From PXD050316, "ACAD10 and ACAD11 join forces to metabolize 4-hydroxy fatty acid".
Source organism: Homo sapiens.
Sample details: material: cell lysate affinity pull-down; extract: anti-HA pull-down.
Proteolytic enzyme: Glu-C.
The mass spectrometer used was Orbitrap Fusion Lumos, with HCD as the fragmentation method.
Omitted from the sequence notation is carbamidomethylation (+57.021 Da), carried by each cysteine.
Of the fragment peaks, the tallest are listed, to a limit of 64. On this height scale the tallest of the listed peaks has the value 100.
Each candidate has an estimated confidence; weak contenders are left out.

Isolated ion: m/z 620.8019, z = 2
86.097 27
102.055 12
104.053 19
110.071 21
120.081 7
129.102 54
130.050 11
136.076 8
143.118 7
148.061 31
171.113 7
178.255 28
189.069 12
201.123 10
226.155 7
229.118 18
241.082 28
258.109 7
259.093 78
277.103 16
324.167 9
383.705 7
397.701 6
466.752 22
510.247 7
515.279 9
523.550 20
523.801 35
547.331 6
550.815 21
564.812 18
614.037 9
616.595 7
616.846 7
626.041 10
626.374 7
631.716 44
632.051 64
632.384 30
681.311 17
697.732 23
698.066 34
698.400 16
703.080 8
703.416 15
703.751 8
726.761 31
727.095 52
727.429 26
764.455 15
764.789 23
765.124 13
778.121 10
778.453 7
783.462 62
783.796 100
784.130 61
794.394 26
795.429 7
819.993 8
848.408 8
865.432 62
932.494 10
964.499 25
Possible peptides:
  VSHWGNIAVEE (confident)
Modifications: none
Explained intensity: 25%
Source protein: Dolichyl-diphosphooligosaccharide--protein glycosyltransferase subunit 1 (RPN1, P04843)
Observed mass: 1239.589 Da
Assignments: imm(L/I) 86.097; imm(E) 102.055; imm(H) 110.071; y1-H2O 130.050; y1 148.061; y2-H2O 259.093; y2 277.103; b3 324.167; b7²⁺ 397.701; b4 510.247; b6 681.311; b7 794.394; b8-NH3 848.408; b8 865.432; b9 964.499